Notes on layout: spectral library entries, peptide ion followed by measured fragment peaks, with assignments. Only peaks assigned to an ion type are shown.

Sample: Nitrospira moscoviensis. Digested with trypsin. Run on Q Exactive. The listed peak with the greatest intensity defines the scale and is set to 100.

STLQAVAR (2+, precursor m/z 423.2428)
* [72.081,100%] = V immonium
* [74.060,7%] = T immonium
* [84.045,8%] = Q-NH3 immonium
* [86.097,67%] = L/I immonium
* [101.071,12%] = Q immonium
* [158.091,4%] = y1-NH3
* [161.091,11%] = a2
* [171.075,7%] = b2-H2O
* [175.118,19%] = y1
* [189.086,10%] = b2
* [229.129,4%] = y2-NH3
* [242.148,5%] = int. LQ
* [246.155,4%] = y2
* [284.159,5%] = b3-H2O
* [416.259,21%] = y4
* [527.292,7%] = y5-NH3
* [544.317,19%] = y5
* [657.402,10%] = y6
Confidence: 99%

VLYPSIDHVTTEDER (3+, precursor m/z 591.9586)
* [136.075,88%] = Y immonium
* [157.096,5%] = int. PS-CO
* [167.080,6%] = int. PS-H2O
* [175.118,23%] = y1
* [185.091,15%] = int. PS
* [185.164,100%] = a2
* [213.158,54%] = b2
* [233.127,7%] = int. YP-CO
* [237.133,5%] = int. HV
* [253.092,11%] = int. DH
* [261.122,5%] = int. YP
* [304.160,92%] = y2
* [352.161,5%] = int. DHV
* [413.201,15%] = int. PSID
* [453.207,5%] = int. SIDH
* [493.730,9%] = y8++
* [550.259,17%] = int. PSIDH
* [642.298,6%] = y11-H2O++
* [651.296,12%] = y11++
* [699.823,30%] = y12++
* [750.322,50%] = y6
* [781.360,7%] = y13++
* [849.390,24%] = y7
* [986.448,22%] = y8
* [1101.476,19%] = y9
Confidence: 99%

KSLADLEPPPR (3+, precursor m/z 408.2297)
* [86.097,100%] = L/I immonium
* [102.055,71%] = E immonium
* [112.087,10%] = R-NH3 immonium
* [158.092,8%] = y1-NH3
* [175.118,51%] = y1
* [201.122,25%] = int. SL
* [233.641,33%] = y4++
* [255.145,8%] = y2-NH3
* [272.172,19%] = y2
* [352.197,8%] = y3-NH3
* [369.222,35%] = y3
* [466.275,80%] = y4
* [497.269,6%] = b5-H2O
* [515.279,29%] = b5
* [628.364,12%] = b6
Confidence: 99%

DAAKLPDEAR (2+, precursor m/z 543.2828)
* [84.044,10%] = E-H2O immonium
* [84.081,43%] = K-NH3 immonium
* [86.097,25%] = L/I immonium
* [102.055,20%] = E immonium
* [112.086,7%] = R-NH3 immonium
* [159.075,24%] = a2
* [175.118,37%] = y1
* [187.070,39%] = b2
* [246.155,32%] = y2
* [258.107,12%] = b3
* [375.196,24%] = y3
* [481.276,11%] = b5-H2O
* [587.276,100%] = y5
* [700.359,48%] = y6
* [828.452,11%] = y7
* [899.493,7%] = y8
Confidence: 99%